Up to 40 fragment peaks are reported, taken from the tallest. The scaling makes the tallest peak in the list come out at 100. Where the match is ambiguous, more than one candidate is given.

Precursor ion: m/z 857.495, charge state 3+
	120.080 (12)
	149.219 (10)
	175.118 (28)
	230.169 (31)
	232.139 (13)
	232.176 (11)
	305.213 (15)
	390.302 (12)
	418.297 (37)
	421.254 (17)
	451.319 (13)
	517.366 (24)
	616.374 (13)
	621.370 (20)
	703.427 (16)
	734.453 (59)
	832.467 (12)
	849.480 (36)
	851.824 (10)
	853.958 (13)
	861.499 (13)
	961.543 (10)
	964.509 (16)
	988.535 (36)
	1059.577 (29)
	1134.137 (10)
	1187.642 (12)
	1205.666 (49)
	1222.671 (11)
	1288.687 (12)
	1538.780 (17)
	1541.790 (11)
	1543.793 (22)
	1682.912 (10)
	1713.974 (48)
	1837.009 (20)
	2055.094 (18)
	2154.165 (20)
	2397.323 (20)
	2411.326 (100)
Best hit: [TMTpro]-LVGEEQLTK[TMTpro]DDISIFVR
Conf.: 0.99
Chemical formula: C103[13C]14H194N24[15N]4O35
Calculated monoisotopic mass: 2569.4612 Da
Matched intensity: 39%
Cleavages seen: 10 of 16
Protein: Ataxin-10 (Atxn10, P28658)
Residues: 254-270
Organism: Mus musculus
Measured neutral mass: 2569.463 Da
Stretches of unproven order: G3-E4, Q6-K9, S13-I14, F15-V16
Labelled peaks:
- 175.118: y1
- 421.254: y3
- 621.370: y5
- 734.453: y6
- 849.480: y7
- 964.509: y8
- 418.297: b1
- 517.366: b2
- 703.427: b4
- 832.467: b5
- 861.499: b10++
- 1837.009: b11
- 390.302: a1
- 851.824: precursor-NH3+++
- 120.080: Imm-F
- 305.213: whole tag

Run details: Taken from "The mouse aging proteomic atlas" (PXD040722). Species of origin: Mus musculus. Conditions of this sample: strain: C57BL/6J; genotype: wild type; mixed in run: ages 6, 15, 24 and 30 months. Proteolysis was carried out with trypsin. What were the spectra measured on? Orbitrap Fusion Lumos.